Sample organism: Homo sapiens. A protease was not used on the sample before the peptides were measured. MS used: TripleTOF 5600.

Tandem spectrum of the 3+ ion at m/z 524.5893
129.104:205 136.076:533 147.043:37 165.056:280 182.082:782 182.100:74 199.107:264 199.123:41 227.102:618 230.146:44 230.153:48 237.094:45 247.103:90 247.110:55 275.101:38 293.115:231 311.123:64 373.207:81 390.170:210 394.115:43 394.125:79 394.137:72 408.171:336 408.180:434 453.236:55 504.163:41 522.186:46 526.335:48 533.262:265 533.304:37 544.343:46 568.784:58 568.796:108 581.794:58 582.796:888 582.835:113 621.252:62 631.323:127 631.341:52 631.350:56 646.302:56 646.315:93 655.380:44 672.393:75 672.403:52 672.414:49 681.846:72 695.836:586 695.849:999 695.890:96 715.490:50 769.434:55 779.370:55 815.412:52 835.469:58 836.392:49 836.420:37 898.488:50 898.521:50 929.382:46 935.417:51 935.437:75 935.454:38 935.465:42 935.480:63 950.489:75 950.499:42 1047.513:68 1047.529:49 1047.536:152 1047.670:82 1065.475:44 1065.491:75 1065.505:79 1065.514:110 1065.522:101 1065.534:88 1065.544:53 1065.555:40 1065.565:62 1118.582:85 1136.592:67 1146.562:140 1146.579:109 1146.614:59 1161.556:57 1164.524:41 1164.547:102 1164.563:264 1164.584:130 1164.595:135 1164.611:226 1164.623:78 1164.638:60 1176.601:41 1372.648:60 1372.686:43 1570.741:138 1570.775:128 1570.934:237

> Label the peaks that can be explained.
  182.08 y1
  311.12 y2
  408.18 y3
  230.15 b2
  544.34 b5
  672.40 b6
  835.47 b7
  950.50 b8
  1065.52 b9
  533.26 b9^2
  1164.60 b10
  582.80 b10^2
  631.32 b11^2
  695.85 b12^2
  293.12 y2-18
  390.17 y3-18
  526.34 b5-18
  655.38 b6-17
  1047.51 b9-18
  1146.58 b10-18
  1372.69 b12-18
  1136.59 a10
  199.11 PE-28 internal
  227.10 PE internal
  394.13 YDD internal
  522.19 QYDD internal
  136.08 Y immonium

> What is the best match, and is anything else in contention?
TKKSVQYDDVPEY
Reliability: 0.99

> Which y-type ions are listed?
y1, y2 and y3.

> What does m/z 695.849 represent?
m/z 695.849 represents b12^2, namely the first 12 residues (TKKSVQYDDVPE), charge 2+.

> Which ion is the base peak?
The signal at m/z 695.849 is annotated b12^2: the first 12 residues (TKKSVQYDDVPE), charge 2+.

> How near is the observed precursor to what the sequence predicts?
theoretical_mz=524.5911; error=-3.5 ppm.